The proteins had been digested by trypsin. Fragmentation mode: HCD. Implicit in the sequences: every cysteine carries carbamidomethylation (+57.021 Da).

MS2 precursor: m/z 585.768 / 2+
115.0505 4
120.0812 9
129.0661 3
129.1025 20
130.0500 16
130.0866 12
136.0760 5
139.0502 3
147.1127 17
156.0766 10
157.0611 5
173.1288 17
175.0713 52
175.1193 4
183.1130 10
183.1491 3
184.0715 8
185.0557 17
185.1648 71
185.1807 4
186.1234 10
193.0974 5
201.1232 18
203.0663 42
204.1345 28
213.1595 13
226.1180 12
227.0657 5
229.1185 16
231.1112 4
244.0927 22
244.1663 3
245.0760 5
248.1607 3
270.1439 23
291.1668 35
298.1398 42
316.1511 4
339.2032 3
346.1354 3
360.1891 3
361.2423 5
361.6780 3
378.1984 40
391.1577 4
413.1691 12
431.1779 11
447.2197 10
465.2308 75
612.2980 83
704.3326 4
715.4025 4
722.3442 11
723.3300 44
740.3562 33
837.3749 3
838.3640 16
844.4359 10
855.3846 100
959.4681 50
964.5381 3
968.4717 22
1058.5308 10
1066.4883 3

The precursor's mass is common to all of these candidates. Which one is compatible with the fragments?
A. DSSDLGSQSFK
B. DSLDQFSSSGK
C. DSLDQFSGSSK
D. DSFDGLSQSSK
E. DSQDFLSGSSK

B, peptide DSLDQFSSSGK. b and y ions matched to peaks: 3 for A, 12 for B, 10 for C, 3 for D and 5 for E.

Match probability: 99%
Peak annotations: y_1 +K 147.1127; y_2 +G 204.1345; y_3 +S 291.1668; y_4 +S 378.1984; y_5 +S 465.2308; y_6 +F 612.2980; y_7 +Q 740.3562; y_8 +D 855.3846; y_9 +L 968.4717; b_2 +DS 203.0663; b_3 +L 316.1511; b_4 +D 431.1779; y_1-H2O 129.1025; y_1-NH3 130.0866; y_2-H2O 186.1234; y_4-H2O 360.1891; y_5-H2O 447.2197; y_7-H2O 722.3442; y_7-NH3 723.3300; y_7-H2O(2+) 361.6780; y_8-H2O 837.3749; y_8-NH3 838.3640; b_2-H2O 185.0557; b_3-H2O 298.1398; b_4-H2O 413.1691; a_2 175.0713; internal SL-CO 173.1288; internal SL-H2O 183.1130; internal SL 201.1232; internal LD 229.1185; internal DQ 244.0927; imm F 120.0812